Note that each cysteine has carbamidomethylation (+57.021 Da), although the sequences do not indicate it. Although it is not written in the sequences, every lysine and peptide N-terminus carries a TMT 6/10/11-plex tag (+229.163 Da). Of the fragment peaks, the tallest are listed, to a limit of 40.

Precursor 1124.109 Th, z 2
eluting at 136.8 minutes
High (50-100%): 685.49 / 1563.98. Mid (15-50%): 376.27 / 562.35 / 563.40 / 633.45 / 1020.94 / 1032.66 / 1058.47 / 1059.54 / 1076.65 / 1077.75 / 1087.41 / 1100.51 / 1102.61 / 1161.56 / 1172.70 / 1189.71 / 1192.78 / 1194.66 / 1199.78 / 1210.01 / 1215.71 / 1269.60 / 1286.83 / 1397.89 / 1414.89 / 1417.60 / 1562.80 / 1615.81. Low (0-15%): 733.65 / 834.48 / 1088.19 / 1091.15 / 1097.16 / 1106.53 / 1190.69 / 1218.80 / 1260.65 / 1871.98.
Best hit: APATDGSGTALGWTVAWK (very likely, 90%)
Elemental formula: C97[13C]8H161N23[15N]2O29 | Monoisotopic mass: 2246.2101 Da | Intensity explained: 32% | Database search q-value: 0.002 | Species: Streptomyces avidinii | Peptide ends: one end was not made by the enzyme | Order not shown by the fragments: A1-D5, G6-T9, G12-W13, T14-V15
Ion assignments:
mz,ion
376.27,y1
562.35,y2
633.45,y3
1076.65,y7
1189.71,y8
1260.65,y9
1562.80,y13
685.49,b5
1058.47,b10
1414.89,b13
1871.98,b17
1172.70,y8-NH3
1190.69,y8 13C

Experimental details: The material is from Homo sapiens. Proteolytic enzyme: trypsin. Acquired on Orbitrap Fusion with CID. The fragment scans are low resolution (about ±0.5 m/z).